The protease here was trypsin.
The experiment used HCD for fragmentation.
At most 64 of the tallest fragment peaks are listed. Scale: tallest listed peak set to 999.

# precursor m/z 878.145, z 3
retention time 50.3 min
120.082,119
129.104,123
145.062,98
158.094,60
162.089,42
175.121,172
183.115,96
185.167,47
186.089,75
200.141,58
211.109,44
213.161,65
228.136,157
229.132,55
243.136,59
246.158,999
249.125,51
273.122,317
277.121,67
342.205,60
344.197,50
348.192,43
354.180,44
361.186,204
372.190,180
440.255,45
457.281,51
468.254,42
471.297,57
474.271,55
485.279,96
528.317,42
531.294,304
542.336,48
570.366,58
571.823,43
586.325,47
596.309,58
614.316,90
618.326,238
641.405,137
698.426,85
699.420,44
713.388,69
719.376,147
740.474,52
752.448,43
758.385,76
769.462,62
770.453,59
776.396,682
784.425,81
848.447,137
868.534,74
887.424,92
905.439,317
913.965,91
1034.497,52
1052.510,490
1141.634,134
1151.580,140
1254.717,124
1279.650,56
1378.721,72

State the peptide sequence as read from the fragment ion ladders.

Precursor m/z = 878.145, charge = 3+, neutral mass = 2631.413 Da.

The y-ion series, read from the C-terminus, with a start of 19.018 (water plus a proton):
y1 175.121: +156.103 = R
y2 246.158: +71.037 = A
y3 361.186: +115.028 = D
y4 474.271: +113.085 = L/I
y5 531.294: +57.023 = G
y6 618.326: +87.032 = S
y7 719.376: +101.050 = T
y8 776.396: +57.020 = G
y9 905.439: +129.043 = E
y10 1052.510: +147.071 = F
y11 1151.580: +99.070 = V
y12 1279.650: +128.070 = Q
y13 1378.721: +99.071 = V
Gap from the last y ion to MH+: 1253.70 = a gap of unknown composition

Start at 1.007 (a proton) and follow the b series from the N-terminus:
b2 145.062: +144.055 = a gap that may be G + S (this step gives no order)
b3 273.122: +128.060 = Q
b4 372.190: +99.068 = V
b5 485.279: +113.089 = L/I
b6 614.316: +129.037 = E
b7 713.388: +99.072 = V
b8 784.425: +71.037 = A
b(n) 1141.634: +357.209 = a gap of unknown composition
b(n) 1254.717: +113.083 = L/I

Combined: {144.055}QVLEVA{357.209}LVQVFEGTSGLDAR. These steps give only the mass of each gap. L = Leu or Ile.

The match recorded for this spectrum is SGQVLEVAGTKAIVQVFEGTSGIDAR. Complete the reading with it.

The gap of 144.055 is SG, calculated 144.053.
The gap of 357.209 is GTKA, calculated 357.201.
Its calculated mass is 2631.387 Da, and the precursor gives 2631.413.

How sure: 99%
What each peak is:
ion	m/z
y2	246.16
y8	776.40
y10	1052.51
b3	273.12
y9	905.44
y5	531.29
y6	618.33
y3	361.19
b4	372.19
y1	175.12
int(QV)	228.14
y7	719.38
y11	1151.58
b12	1141.63
b13	1254.72
imm. F	120.08
b2	145.06
b5	485.28
y9-H2O	887.42
b6	614.32
b8	784.43
y8-H2O	758.39
int(GQ)	186.09
y13	1378.72
b7	713.39
int(FE)	277.12
int(VL)	213.16
int(VLE)	342.21
y1-NH3	158.09
int(LE)	243.14
int(KA)	200.14
b6-H2O	596.31
y12	1279.65
y2-NH3	229.13
y4	474.27
y10-H2O	1034.50
a5	457.28
int(FE-CO)	249.13
a4	344.20
int(VL-CO)	185.17
a6	586.33
b4-H2O	354.18
b5-NH3	468.25